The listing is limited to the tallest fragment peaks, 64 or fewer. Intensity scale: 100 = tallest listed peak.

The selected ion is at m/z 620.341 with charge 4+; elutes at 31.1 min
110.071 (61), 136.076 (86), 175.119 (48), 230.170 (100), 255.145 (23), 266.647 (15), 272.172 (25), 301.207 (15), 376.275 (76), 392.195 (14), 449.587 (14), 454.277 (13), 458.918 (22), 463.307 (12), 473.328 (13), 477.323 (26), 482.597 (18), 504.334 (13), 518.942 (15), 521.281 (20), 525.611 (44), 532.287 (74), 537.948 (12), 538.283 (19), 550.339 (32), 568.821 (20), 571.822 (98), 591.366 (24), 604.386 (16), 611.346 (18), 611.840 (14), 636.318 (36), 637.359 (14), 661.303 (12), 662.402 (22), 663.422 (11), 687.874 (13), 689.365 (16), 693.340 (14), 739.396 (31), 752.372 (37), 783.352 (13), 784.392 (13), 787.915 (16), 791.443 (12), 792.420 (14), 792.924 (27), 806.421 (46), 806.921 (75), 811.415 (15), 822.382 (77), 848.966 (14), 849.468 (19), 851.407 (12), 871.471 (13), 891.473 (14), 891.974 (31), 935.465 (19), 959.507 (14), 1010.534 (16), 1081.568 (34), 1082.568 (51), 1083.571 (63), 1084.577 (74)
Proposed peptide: [TMT6plex]-QK[TMT6plex]YEETHAELEASQK[TMT6plex]
Est. probability: 0.99
Modified residues: a TMT 6/10/11-plex tag on the N-terminus, a TMT 6/10/11-plex tag on K2 and a TMT 6/10/11-plex tag on K15
Chemical formula: C100[13C]12H179N24[15N]3O35
Monoisotopic mass: 2477.3371 Da
Explained intensity: 28%
Backbone bonds with an ion: 9 of 14
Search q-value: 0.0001
Observed mass: 2477.335 Da
Peak labels:
- 110.071: imm(H)
- 136.076: imm(Y)
- 230.170: intact tag
- 376.275: y1
- 458.918: b7(3+)
- 482.597: b8(3+)
- 504.334: y2
- 525.611: b9(3+)
- 568.821: b5(2+)
- 591.366: y3
- 662.402: y4
- 687.874: b7(2+)
- 787.915: b9(2+)
- 791.443: y5

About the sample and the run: The sample analysed here came from Mus musculus. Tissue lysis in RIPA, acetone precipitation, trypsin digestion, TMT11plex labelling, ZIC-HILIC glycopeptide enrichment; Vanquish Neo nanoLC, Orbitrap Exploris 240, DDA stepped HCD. Recorded for this sample: strain: C57BL/6N; sex: male and female mixed in TMT set. The protease here was trypsin. Run on Orbitrap Exploris 240, fragmented with HCD.